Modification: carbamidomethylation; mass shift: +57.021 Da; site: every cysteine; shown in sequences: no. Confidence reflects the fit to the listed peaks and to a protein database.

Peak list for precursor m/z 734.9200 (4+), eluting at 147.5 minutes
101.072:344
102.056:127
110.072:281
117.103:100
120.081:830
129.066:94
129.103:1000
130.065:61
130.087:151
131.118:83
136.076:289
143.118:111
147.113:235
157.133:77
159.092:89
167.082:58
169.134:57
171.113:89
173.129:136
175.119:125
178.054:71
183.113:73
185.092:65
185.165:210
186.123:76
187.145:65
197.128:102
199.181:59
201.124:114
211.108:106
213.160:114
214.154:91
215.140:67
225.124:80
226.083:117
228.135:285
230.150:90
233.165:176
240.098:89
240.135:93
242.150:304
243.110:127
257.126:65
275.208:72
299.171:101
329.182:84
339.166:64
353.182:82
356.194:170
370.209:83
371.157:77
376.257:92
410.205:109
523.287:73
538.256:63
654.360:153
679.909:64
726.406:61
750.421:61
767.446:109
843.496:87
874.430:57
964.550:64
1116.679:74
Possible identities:
* VQQLQGLLQNQSLQLQEQEKLLTKK via the M+1 peak: 0.90
Mods: none | Theoretical neutral mass: 2934.6502 Da | Matched intensity: 36% | Backbone bonds with an ion: 9 of 24 | Neutral mass: 2935.651 Da (M+1 peak) | Order taken from the database: V1-Q2, L4-G6, L8-Q9, N10-Q11, S12-L22
Explained peaks:
  101.072 immonium Q
  102.056 immonium E
  129.103 y1-H2O
  130.087 y1-NH3
  147.113 y1
  211.108 b2-NH3
  228.135 b2
  275.208 y2
  339.166 b3-NH3
  356.194 b3
  376.257 y3
  654.360 b6
  750.421 b7-NH3
  767.446 b7
  843.496 y14++
  964.550 y16++

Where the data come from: The material is from Homo sapiens. Experimental condition: material: peripheral blood mononuclear cells; treatment: inflammatory stimulation; extract: cytoplasmic protein fraction; method: Q Exactive, shotgun LC-MS/MS. Digest: trypsin. The experiment used HCD for fragmentation.